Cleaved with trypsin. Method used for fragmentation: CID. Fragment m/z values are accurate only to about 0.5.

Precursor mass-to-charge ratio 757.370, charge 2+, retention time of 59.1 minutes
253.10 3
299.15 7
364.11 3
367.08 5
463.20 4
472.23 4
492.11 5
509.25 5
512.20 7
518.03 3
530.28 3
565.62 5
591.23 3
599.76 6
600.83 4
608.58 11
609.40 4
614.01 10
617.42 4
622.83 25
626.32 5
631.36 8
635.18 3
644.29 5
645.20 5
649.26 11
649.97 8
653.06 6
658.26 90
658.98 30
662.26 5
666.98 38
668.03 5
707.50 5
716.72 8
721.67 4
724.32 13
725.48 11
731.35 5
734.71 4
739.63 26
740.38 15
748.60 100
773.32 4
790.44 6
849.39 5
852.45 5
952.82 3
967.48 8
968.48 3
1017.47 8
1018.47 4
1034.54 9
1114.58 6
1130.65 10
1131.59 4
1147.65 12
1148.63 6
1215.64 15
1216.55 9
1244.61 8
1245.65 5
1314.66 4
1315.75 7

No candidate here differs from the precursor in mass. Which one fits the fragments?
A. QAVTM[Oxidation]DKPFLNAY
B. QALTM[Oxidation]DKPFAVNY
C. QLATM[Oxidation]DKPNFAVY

The answer is QAVTM[Oxidation]DKPFLNAY, option A. Matched b and y ion counts: 18 for A, 5 for B and 3 for C.

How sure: 99%
Assigned peaks:
253.10 → y2
299.15 → b3
367.08 → y3
463.20 → y4-NH3
530.28 → b5-NH3
608.58 → y10++
631.36 → b11++
644.29 → b6-H2O
658.26 → y11++
662.26 → b6
666.98 → b12++
724.32 → y6
748.60 → precursor-H2O++
773.32 → b7-NH3
790.44 → b7
852.45 → y7
967.48 → y8
968.48 → y8 isotope
1017.47 → b9-NH3
1018.47 → b9-NH3 isotope
1034.54 → b9
1114.58 → y9
1130.65 → b10-NH3
1131.59 → b10-NH3 isotope
1147.65 → b10
1148.63 → b10 isotope
1215.64 → y10
1216.55 → y10 isotope
1244.61 → b11-NH3
1245.65 → b11-NH3 isotope
1315.75 → b12-NH3